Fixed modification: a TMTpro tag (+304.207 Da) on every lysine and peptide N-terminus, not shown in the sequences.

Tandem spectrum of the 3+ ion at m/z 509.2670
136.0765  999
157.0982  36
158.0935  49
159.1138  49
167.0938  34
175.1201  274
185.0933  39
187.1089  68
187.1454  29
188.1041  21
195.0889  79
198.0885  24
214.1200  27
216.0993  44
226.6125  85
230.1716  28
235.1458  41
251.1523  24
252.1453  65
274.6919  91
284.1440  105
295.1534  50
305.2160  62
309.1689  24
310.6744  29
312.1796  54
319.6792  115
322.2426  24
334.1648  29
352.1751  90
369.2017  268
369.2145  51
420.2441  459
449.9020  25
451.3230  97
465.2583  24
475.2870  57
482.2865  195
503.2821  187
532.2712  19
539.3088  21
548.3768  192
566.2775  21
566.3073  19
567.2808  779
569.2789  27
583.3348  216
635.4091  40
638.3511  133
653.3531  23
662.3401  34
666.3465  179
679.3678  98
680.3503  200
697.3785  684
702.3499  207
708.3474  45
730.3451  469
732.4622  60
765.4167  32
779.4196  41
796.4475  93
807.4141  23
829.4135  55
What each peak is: immonium Y = 136.0765 | b2 = 567.2808 | y6 = 697.3785 | b3 = 730.3451 | b1 = 420.2441 | y1 = 175.1201 | y3 = 369.2017 | y5 = 583.3348 | a3 = 702.3499 | y6-17 = 680.3503 | y4 = 482.2865 | b2-64 = 503.2821 | b3-64 = 666.3465 | y6-18 = 679.3678 | y7 = 796.4475 | y3-17 = 352.1751 | internal-GH = 195.0889 | whole tag = 305.2160 | b4 = 829.4135 | y2 = 312.1796 | y2-17 = 295.1534 | y1-17 = 158.0935 | internal-NT = 216.0993 | y7-17 = 779.4196 | internal-GH-28 = 167.0938 | b4-64 = 765.4167 | internal-VN = 214.1200 | y4-17 = 465.2583 | internal-NT-18 = 198.0885 | internal-NT-28 = 188.1041 | y5-17 = 566.3073
Top hit: DM[+15.9949]YVNTIGHR - 99%
Intensity explained: 77% | Backbone bonds with an ion: 9 of 9 | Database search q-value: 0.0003 | Protein match: Enoyl-CoA delta isomerase 1, mitochondrial (Eci1, P42125) | Residues: 178-187 | Taxon: Mus musculus | Observed mass: 1524.779 Da

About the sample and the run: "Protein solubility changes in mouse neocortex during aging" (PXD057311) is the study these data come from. Source species: Mus musculus. The sample: run type: fraction series; material: neocortex; fraction: basic pH fraction 54. The digestion used trypsin. These are HCD spectra acquired on Orbitrap Exploris 480.